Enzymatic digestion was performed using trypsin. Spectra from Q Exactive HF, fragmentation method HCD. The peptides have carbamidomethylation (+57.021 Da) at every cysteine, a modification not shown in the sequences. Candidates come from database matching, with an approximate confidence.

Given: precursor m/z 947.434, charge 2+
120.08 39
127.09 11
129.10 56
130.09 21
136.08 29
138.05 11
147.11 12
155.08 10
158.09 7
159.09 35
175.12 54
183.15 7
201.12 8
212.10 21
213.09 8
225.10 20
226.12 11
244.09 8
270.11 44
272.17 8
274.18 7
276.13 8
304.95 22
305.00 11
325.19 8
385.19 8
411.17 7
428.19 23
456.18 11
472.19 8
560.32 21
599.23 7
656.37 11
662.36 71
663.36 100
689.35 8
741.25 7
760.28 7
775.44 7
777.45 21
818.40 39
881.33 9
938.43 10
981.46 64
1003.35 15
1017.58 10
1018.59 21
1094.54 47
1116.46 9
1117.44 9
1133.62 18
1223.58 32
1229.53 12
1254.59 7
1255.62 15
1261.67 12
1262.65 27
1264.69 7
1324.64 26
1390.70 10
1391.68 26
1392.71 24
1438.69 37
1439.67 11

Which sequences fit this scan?
GPDWNTELYEEGGATVR
How sure: 0.99

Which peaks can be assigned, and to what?
127.09 = a2, 136.08 = immonium Y, 155.08 = b2, 158.09 = y1-NH3, 159.09 = immonium W, 175.12 = y1, 244.09 = int(EGG), 270.11 = b3, 274.18 = y2, 428.19 = a4, 456.18 = b4, 560.32 = y6, 689.35 = y7, 818.40 = y8, 938.43 = precursor-H2O²⁺, 981.46 = y9, 1094.54 = y10, 1223.58 = y11, 1324.64 = y12, 1438.69 = y13